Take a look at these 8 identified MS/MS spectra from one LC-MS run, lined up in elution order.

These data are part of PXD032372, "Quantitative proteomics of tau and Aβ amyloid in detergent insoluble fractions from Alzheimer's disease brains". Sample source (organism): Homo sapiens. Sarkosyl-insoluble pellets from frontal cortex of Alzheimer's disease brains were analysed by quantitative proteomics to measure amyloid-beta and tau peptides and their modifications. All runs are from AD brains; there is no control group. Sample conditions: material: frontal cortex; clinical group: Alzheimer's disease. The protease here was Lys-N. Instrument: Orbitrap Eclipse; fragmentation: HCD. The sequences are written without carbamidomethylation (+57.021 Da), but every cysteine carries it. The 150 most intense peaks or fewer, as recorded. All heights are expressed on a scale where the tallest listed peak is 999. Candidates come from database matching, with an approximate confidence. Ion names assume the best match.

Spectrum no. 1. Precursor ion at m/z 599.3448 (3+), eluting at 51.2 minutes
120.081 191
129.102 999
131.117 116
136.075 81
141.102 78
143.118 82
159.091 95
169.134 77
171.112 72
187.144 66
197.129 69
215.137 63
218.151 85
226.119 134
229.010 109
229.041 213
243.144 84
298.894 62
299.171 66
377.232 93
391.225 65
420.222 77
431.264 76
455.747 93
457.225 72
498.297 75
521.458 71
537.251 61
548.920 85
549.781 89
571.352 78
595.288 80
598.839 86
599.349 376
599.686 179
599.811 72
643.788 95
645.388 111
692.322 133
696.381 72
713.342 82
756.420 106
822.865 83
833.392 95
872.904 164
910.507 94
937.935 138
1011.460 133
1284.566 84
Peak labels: b2-NH3 = 226.119, y6 = 645.388, y7-NH3 = 756.420, b8 = 910.507, b8++ = 455.747, y2 = 218.151, b2 = 243.144, y4 = 431.264, b7++ = 391.225
Call: KNVKDPVEIQTLVNKA, high
Molecular formula: C79H138N22O25; Taxon: Homo sapiens; Stretches of unproven order: K1-N2, V3-V7, I9-Q10, T11-L12, V13-N14, K15-A16

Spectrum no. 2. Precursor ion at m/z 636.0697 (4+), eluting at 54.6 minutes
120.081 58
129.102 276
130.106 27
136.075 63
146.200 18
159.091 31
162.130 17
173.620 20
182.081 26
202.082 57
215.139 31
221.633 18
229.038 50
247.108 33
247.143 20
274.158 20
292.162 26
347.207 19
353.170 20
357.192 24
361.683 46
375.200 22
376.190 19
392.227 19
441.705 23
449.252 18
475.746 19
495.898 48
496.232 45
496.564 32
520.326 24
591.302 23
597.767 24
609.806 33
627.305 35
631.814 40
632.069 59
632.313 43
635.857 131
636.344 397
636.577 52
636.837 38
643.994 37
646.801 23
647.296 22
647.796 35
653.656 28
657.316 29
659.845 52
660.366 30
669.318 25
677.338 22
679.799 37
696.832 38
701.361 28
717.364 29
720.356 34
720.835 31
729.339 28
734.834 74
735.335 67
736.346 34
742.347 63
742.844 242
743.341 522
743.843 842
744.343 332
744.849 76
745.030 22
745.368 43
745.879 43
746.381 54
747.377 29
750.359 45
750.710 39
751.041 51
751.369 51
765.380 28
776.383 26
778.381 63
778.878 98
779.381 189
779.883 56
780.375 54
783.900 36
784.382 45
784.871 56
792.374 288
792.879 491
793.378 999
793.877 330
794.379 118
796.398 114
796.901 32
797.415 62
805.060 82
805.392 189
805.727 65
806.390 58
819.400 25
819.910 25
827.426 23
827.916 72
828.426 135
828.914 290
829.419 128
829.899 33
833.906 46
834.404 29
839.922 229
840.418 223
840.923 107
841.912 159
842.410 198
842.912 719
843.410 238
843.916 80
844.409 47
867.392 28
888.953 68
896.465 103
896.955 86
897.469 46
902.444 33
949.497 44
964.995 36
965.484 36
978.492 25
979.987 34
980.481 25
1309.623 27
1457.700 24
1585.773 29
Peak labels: y17++ = 839.922, y17++ iso1 = 840.418, y23+++ iso1 = 805.392, y16++ = 796.398, y17++ iso2 = 840.923, y18++ = 896.465, y23+++ = 805.060, y23+++ iso2 = 805.727, immonium Y = 136.075, precursor-NH3++++ iso1 = 632.069, y15++ iso1 = 746.381, y13++ = 659.845, y22+++ iso1 = 751.041, y22+++ iso2 = 751.369, b6 = 750.359, y15++ = 745.879, precursor-NH3++++ = 631.814, y22+++ = 750.710, y19++ = 964.995, y8 = 720.356, b16-H2O++ = 902.444, y16++ iso1 = 796.901, y14++ = 717.364, b2 = 292.162, y20+++ = 677.338, b2-H2O = 274.158, b8++ = 475.746
Call: KYGYTHLSTGDLLRSEVSSGSARG, high
Molecular formula: C108H173N33O38; Taxon: Homo sapiens; Stretches of unproven order: G3-Y4, L12-E16, V17-G24

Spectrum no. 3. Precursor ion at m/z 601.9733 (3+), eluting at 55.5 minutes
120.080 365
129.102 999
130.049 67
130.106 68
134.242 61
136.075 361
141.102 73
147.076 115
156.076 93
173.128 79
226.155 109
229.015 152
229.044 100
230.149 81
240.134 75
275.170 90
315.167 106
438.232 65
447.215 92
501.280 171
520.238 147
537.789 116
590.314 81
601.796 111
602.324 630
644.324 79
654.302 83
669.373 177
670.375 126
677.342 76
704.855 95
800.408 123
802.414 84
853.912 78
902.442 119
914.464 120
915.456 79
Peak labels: b6 = 669.373, b4 = 501.280, b6 iso1 = 670.375, b7 = 800.408, b8 = 914.464, y1 = 147.076, y2 = 275.170, y6 = 677.342, y1-NH3 = 130.049
Call: KLCVPAMNVNDSVTKQ, high
Molecular formula: C75H130N22O25S2; Stretches of unproven order: K1-V4, P5-A6, V9-N10, D11-T14

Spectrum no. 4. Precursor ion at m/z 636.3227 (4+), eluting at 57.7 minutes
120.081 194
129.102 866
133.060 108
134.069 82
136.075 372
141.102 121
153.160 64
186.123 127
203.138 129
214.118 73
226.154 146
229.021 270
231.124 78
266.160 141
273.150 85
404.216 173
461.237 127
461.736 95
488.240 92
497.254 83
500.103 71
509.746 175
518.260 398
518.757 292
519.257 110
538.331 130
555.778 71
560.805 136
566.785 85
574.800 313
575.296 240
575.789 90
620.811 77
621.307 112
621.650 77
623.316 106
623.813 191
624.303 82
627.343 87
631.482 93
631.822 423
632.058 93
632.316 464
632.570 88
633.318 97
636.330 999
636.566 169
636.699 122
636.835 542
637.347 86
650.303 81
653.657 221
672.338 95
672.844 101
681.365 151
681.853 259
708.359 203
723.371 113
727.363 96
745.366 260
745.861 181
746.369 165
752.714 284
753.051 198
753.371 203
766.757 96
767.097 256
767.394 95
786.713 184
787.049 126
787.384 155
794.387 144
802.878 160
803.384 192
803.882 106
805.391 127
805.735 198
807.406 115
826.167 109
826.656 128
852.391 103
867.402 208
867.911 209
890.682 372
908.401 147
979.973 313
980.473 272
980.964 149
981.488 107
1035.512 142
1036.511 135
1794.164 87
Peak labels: b11++ = 631.822, b9++ = 518.260, immonium Y = 136.075, b10++ = 574.800, b9++ iso1 = 518.757, b6 = 708.359, b9-NH3++ = 509.746, b7++ = 404.216, b9 = 1035.512, b2 = 266.160, b9 iso1 = 1036.511, y2 = 203.138, b8++ = 461.237, y21+++ = 805.391, b13-NH3++ = 723.371, b9++ iso2 = 519.257, b12-NH3++ = 672.844, b8++ iso1 = 461.736, b5++ = 273.150
Call: KHHAAYVNNLNVTEEKYQEALA, very high
Molecular formula: C112H172N32O36; Taxon: Homo sapiens; Stretches of unproven order: H3-A5, V12-A20, L21-A22

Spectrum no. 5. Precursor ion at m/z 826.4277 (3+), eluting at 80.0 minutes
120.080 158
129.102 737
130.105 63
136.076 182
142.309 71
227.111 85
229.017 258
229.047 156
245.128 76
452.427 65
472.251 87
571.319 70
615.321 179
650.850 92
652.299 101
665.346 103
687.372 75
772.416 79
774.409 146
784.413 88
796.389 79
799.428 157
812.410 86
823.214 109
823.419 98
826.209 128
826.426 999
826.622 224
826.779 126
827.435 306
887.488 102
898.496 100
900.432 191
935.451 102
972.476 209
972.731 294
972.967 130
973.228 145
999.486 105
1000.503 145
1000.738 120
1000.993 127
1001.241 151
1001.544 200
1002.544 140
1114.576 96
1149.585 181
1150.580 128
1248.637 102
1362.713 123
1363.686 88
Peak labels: precursor+++ = 826.426, y10 = 1149.585, b14++ = 615.321, immonium F = 120.080, y7 = 774.409, b21-H2O++ = 1000.503, y10 iso1 = 1150.580, y13 = 1362.713, y11 = 1248.637, y8 = 887.488, b10++ = 472.251, y6 = 687.372
Call: KRGTGGVDTAATGGVFDISNLDRLG, high
Molecular formula: C104H173N33O37; Taxon: Homo sapiens; Stretches of unproven order: K1-A10, A11-T12, F16-D17, N20-G25

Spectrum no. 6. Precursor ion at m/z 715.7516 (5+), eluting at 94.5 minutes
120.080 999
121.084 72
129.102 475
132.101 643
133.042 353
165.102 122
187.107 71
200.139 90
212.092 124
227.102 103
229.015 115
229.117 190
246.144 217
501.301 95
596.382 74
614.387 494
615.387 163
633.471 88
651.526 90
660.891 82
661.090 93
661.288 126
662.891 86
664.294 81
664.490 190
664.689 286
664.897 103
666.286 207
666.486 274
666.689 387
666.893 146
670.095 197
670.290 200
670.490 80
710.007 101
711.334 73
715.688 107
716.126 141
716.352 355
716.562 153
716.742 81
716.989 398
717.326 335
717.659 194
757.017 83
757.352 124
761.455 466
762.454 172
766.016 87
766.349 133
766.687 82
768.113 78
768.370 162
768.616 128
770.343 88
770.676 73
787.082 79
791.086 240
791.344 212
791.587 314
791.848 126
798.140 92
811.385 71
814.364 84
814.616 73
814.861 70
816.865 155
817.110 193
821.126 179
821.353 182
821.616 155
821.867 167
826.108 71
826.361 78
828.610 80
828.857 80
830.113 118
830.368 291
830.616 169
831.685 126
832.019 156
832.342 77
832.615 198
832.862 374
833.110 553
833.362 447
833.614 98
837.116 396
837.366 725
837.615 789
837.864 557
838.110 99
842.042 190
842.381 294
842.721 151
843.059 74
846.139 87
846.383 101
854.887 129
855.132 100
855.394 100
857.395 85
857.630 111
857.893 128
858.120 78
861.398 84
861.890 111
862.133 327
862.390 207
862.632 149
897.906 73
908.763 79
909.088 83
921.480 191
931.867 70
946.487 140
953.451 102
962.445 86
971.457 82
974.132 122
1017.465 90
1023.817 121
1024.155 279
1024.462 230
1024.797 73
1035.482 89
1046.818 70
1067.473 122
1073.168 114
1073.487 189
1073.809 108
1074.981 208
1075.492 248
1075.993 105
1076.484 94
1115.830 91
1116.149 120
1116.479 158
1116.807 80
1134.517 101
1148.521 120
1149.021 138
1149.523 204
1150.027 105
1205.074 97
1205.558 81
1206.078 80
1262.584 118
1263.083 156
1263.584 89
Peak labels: immonium F = 120.080, y1 = 132.101, b6 = 614.387, b7 = 761.455, immonium C(cam) = 133.042, b26+++ iso1 = 1024.155, y2 = 246.144, b8 = 921.480, y2-NH3 = 229.117, b7 iso1 = 762.454, b6 iso1 = 615.387, b26+++ = 1023.817, b5 = 501.301, b2 = 200.139, immonium F iso1 = 121.084
Call: KASLTLFCPEEGDWKNSNLDRHNLQDFINI, high
Molecular formula: C157H240N44O50S; Taxon: Homo sapiens; Stretches of unproven order: K1-A2, S3-T5, P9-D26, F27-I28

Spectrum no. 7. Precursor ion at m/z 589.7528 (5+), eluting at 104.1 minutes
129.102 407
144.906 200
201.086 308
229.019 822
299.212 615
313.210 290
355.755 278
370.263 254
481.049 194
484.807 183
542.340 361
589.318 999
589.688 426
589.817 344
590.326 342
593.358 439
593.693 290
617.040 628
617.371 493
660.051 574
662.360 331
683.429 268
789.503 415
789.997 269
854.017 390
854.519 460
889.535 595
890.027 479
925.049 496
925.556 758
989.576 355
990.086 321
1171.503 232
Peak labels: b17++ iso1 = 925.556, b17+++ = 617.040, y16++ = 889.535, y18+++ = 660.051, b17++ = 925.049, b17+++ iso1 = 617.371, y15++ iso1 = 854.519, y16+++ = 593.358, y14++ = 789.503, y15++ = 854.017, y5 = 542.340, y18++ = 989.576, y18++ iso1 = 990.086, AE internal = 201.086, b5++ = 313.210, y16+++ iso1 = 593.693
Call: KRQVLLSAAEAAEVILRVDNIIKAAPR, high
Molecular formula: C130H230N40O37; Taxon: Homo sapiens; Stretches of unproven order: K1-L5, L6-A9, E10-A11, V14-R17, V18-I22, K23-R27

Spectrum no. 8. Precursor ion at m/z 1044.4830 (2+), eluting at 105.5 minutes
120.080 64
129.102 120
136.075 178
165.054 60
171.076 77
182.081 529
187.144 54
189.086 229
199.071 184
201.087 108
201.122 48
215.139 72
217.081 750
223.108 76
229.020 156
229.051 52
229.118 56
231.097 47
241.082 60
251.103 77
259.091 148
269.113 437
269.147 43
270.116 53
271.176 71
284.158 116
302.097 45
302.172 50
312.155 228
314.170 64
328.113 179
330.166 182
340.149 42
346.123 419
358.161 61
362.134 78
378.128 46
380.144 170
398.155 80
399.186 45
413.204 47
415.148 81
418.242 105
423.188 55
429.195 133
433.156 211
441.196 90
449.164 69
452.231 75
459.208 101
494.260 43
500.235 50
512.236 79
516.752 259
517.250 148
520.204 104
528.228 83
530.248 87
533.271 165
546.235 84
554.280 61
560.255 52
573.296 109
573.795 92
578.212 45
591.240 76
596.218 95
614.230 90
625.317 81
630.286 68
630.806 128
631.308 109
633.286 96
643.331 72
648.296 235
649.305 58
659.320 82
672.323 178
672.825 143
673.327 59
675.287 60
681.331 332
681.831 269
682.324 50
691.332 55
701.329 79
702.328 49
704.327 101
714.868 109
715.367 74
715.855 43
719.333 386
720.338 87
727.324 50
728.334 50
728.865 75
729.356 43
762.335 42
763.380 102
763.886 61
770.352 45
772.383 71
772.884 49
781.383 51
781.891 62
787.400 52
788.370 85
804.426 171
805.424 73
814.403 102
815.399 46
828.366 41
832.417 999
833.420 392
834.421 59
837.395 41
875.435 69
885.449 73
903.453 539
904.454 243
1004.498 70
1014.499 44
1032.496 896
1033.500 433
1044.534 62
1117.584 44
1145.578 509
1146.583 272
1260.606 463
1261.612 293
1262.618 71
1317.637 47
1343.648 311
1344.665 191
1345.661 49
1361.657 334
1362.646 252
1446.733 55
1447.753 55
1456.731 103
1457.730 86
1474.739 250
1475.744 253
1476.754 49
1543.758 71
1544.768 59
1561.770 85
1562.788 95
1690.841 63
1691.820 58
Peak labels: b8 = 832.417, b10 = 1032.496, DT internal = 217.081, b9 = 903.453, y1 = 182.081, b11 = 1145.578, b12 = 1260.606, y2 = 269.113, b10 iso1 = 1033.500, SEE internal = 346.123, b8 iso1 = 833.420, b7 = 719.333, b13 = 1361.657, b13++ = 681.331, b13-H2O = 1343.648, b12 iso1 = 1261.612, b11 iso1 = 1146.583, b13++ iso1 = 681.831, b10++ = 516.752, b14 iso1 = 1475.744, b14 = 1474.739, b9 iso1 = 904.454, b6 = 648.296, DT-CO internal = 189.086, LDT-H2O internal = 312.155, SEES internal = 433.156, DT-H2O internal = 199.071, LDT internal = 330.166, SEE-H2O internal = 328.113, immonium Y = 136.075, b13-H2O++ = 672.323, a8 = 804.426, y3-H2O = 380.144, b5 = 533.271, b10++ iso1 = 517.250, EE internal = 259.091, b13-H2O++ iso1 = 672.825, AELD internal = 429.195, b12++ = 630.806, TLS-H2O internal = 284.158, b12++ iso1 = 631.308, b11++ = 573.296, AE internal = 201.087, b4 = 418.242, b14-H2O = 1456.731, b8-H2O = 814.403, ELDT internal = 459.208, y5-H2O = 596.218, b11++ iso1 = 573.795, y5 = 614.230, b7 iso1 = 720.338, b14-H2O iso1 = 1457.730, b15 = 1561.770, y3 = 398.155, b7-H2O = 701.329, y2-H2O = 251.103, b9++ = 452.231, b14-H2O++ = 728.865, a8 iso1 = 805.424, b9-H2O = 885.449, TL internal = 215.139, b12 iso2 = 1262.618, b15-H2O++ = 772.383, b15-H2O = 1543.758, b3 = 271.176, a10 = 1004.498, AFDD internal = 449.164, b6-H2O = 630.286, immonium F = 120.080, IAE internal = 314.170, b15++ iso1 = 781.891, ELD internal = 358.161, EE-H2O internal = 241.082, b13-H2O++ iso2 = 673.327, b8 iso2 = 834.421, b15-H2O iso1 = 1544.768, b6 iso1 = 649.305, LD internal = 229.118, TL-CO internal = 187.144, y2 iso1 = 270.116, b15++ = 781.383, TLS internal = 302.172, b14 iso2 = 1476.754, b15-H2O++ iso1 = 772.884, b7-H2O iso1 = 702.328, LS internal = 201.122, EE-CO internal = 231.097, b8-H2O iso1 = 815.399, FDD internal = 378.128, DDA internal = 302.097, a11 = 1117.584, b14-NH3++ = 729.356, ELD-H2O internal = 340.149, y7 = 828.366, b16-NH3++ = 837.395
Call: KAAFDDAIAELDTLSEESY, very high
Molecular formula: C91H138N20O36; Taxon: Homo sapiens; Stretches of unproven order: K1-A3